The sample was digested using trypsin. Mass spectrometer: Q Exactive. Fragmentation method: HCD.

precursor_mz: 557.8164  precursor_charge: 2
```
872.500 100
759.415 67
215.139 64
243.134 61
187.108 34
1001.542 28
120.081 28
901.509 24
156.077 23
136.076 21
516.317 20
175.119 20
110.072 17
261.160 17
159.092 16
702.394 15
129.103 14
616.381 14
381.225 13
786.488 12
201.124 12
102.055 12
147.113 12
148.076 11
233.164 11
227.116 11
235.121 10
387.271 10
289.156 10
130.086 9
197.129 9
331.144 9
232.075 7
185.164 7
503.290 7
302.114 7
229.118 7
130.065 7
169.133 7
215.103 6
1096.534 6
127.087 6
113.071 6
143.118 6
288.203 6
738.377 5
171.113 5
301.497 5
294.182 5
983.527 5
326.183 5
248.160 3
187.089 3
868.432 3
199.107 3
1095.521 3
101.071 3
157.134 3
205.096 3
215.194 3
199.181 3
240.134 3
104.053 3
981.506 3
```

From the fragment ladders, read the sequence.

The precursor ion (m/z 557.8164, charge 2+) has a neutral mass of 1113.618 Da.

y series | from C-terminus | start H2O + H+ (19.018):
y1 175.119: +156.101 = R
y2 288.203: +113.084 = L/I
y3 387.271: +99.068 = V
y4 516.317: +129.046 = E
y5 702.394: +186.077 = W
y6 759.415: +57.021 = G
y7 872.500: +113.085 = L/I
y8 1001.542: +129.042 = E
Going from the last y ion to the whole peptide (MH+): 113.08 = L/I

The matched peptide reads IELGWEVIR and has a calculated mass of 1113.618 Da. These steps cannot tell L from I.

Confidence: 99%
Fragment annotation:
102.055 immonium E
143.118 LG-CO internal
159.092 immonium W
171.113 LG internal
175.119 y1
201.124 EV-CO internal
215.139 a2
229.118 EV internal
243.134 b2
288.203 y2
387.271 y3
516.317 y4
702.394 y5
759.415 y6
872.500 y7
983.527 y8-H2O
1001.542 y8
Likely also present: DVDGLLQSLR (2+), giving b2 215.103, y4 503.290, y5 616.381, y7 786.488, y8 901.509